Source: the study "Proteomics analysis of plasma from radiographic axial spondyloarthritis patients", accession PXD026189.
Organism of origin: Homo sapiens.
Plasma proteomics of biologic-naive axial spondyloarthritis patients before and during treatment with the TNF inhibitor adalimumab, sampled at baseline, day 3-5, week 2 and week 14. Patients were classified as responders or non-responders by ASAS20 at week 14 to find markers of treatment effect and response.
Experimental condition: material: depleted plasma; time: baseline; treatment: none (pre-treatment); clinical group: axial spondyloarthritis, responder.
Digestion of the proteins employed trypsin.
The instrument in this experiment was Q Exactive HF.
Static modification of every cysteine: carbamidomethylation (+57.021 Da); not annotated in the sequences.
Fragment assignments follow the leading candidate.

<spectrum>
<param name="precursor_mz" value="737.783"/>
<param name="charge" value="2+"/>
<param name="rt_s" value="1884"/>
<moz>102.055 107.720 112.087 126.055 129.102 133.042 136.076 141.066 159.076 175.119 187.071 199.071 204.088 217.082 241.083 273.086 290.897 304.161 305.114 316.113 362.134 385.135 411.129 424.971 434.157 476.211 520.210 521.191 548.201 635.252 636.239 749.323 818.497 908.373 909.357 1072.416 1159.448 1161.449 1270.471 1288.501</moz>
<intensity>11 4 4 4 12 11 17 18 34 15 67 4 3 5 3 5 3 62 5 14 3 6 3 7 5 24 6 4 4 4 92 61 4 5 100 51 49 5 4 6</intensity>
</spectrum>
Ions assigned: 175.119 (y1+ +R); 304.161 (y2+ +E); 476.211 (y4+ +GN(deam)); 636.239 (y5+ +C); 749.323 (y6+ +I); 909.357 (y7+ +C); 1072.416 (y8+ +Y); 1159.448 (y9+ +S); 1288.501 (y10+ +E); 187.071 (b2+ +GE); 316.113 (b3+ +E); 1270.471 (y10-H2O+); 385.135 (b4-H2O+); 548.201 (b5-H2O+); 159.076 (a2+); 199.071 (int(ES-H2O)); 217.082 (int(ES)); 102.055 (imm(E)); 112.087 (imm(R-NH3)); 133.042 (imm(C(cam))); 136.076 (imm(Y))
Best match: GEESYCICGN(deam)ER
Posterior probability: 99%
Chemical formula: C57H87N17O25S2
Calculated mass: 1473.5500 Da
Intensity explained: 86%
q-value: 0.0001
Protein match: Pregnancy zone protein (PZP, P20742)
Location: 848-859